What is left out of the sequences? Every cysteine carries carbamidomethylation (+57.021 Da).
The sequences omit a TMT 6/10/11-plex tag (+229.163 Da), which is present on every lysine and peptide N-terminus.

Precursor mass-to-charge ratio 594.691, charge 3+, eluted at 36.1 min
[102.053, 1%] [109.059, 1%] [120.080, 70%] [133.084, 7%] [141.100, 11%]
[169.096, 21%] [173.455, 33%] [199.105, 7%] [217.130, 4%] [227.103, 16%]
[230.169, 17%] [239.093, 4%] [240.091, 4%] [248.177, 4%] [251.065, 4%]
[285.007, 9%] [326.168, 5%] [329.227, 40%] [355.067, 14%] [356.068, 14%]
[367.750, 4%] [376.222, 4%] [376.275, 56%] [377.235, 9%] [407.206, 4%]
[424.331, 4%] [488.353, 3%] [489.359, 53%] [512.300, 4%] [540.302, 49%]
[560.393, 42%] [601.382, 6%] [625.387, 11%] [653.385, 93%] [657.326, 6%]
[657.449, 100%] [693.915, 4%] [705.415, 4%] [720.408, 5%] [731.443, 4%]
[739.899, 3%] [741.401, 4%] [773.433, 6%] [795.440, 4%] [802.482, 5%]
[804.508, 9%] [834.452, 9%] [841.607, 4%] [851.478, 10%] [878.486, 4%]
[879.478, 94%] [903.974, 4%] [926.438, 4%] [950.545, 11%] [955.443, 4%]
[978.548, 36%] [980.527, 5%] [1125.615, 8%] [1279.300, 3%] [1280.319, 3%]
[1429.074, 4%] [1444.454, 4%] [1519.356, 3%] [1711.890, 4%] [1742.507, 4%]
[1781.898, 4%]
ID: FYIPEVFPALK 0.99
Theoretical neutral mass: 1781.0533 Da
Matched intensity: 75%
Bond coverage: 9 of 10
Residues the ladder does not order: P4-E5
Fragment assignments: 120.08 immonium F, 141.10 int PA-CO, 169.10 int PA, 199.11 int PE-CO, 227.10 int PE, 230.17 whole tag, 326.17 int PEV, 329.23 y4++, 376.28 y1, 377.24 b1, 489.36 y2, 540.30 b2, 560.39 y3, 625.39 a3, 653.39 b3, 657.45 y4, 804.51 y5, 879.48 b5, 978.55 b6, 1125.62 b7

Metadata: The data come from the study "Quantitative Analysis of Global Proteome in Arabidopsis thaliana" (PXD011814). Species: Arabidopsis thaliana. Conditions of this sample: material: seedling. Digestion of the proteins employed trypsin. Acquisition details: instrument Q Exactive, fragmentation HCD.